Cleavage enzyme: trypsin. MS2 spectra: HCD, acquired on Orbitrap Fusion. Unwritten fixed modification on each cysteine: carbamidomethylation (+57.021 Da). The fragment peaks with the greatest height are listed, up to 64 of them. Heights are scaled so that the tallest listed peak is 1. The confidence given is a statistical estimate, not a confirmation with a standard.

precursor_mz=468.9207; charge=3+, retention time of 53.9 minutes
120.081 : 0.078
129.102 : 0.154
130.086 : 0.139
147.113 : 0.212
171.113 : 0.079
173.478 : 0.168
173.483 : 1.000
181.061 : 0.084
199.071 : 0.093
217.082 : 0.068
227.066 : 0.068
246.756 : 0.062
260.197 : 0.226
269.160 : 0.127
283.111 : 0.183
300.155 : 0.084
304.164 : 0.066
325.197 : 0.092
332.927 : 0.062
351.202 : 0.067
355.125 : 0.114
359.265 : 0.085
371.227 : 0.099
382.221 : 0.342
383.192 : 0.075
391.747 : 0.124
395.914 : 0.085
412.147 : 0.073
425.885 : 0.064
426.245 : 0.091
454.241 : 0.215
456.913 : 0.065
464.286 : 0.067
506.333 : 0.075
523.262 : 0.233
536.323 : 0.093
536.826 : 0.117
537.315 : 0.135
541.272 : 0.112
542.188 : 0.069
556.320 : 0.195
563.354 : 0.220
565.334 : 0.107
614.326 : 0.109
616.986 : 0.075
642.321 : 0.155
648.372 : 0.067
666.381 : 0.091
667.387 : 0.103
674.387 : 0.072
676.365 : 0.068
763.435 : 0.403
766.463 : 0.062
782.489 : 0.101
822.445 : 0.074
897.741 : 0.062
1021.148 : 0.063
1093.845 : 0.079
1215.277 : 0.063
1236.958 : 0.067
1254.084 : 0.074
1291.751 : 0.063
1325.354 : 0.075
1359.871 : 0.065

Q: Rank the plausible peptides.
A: {"RPAESTPTTLGFK": "99%"}

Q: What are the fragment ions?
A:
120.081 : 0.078 Imm-F
129.102 : 0.154 y1-H2O
130.086 : 0.139 y1-NH3
147.113 : 0.212 y1
171.113 : 0.079 unknown
173.478 : 0.168 unknown
173.483 : 1.000 unknown
181.061 : 0.084 unknown
199.071 : 0.093 unknown
217.082 : 0.068 unknown
227.066 : 0.068 unknown
246.756 : 0.062 unknown
260.197 : 0.226 unknown
269.160 : 0.127 unknown
283.111 : 0.183 unknown
300.155 : 0.084 int TPT
304.164 : 0.066 unknown
325.197 : 0.092 b3
332.927 : 0.062 unknown
351.202 : 0.067 y3
355.125 : 0.114 unknown
359.265 : 0.085 unknown
371.227 : 0.099 unknown
382.221 : 0.342 y7²⁺
383.192 : 0.075 unknown
391.747 : 0.124 unknown
395.914 : 0.085 unknown
412.147 : 0.073 unknown
425.885 : 0.064 unknown
426.245 : 0.091 a4
454.241 : 0.215 b4
456.913 : 0.065 unknown
464.286 : 0.067 y4
506.333 : 0.075 unknown
523.262 : 0.233 b5-H2O
536.323 : 0.093 unknown
536.826 : 0.117 unknown
537.315 : 0.135 unknown
541.272 : 0.112 b5
542.188 : 0.069 unknown
556.320 : 0.195 unknown
563.354 : 0.220 unknown
565.334 : 0.107 y5
614.326 : 0.109 a6
616.986 : 0.075 unknown
642.321 : 0.155 b6
648.372 : 0.067 y6-H2O
666.381 : 0.091 y6
667.387 : 0.103 unknown
674.387 : 0.072 unknown
676.365 : 0.068 unknown
763.435 : 0.403 y7
766.463 : 0.062 unknown
782.489 : 0.101 unknown
822.445 : 0.074 unknown
897.741 : 0.062 unknown
1021.148 : 0.063 unknown
1093.845 : 0.079 unknown
1215.277 : 0.063 unknown
1236.958 : 0.067 unknown
1254.084 : 0.074 unknown
1291.751 : 0.063 unknown
1325.354 : 0.075 unknown
1359.871 : 0.065 unknown

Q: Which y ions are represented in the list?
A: y1, y3, y4, y5, y6 and y7.

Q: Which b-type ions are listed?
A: b3, b4, b5 and b6.

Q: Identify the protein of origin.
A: Uncharacterized protein (CHLRE_02g085950v5, A0A2K3E0W8), residues 69 to 81.

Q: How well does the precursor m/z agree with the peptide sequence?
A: theoretical_mz=468.9209; error=-0.4 ppm.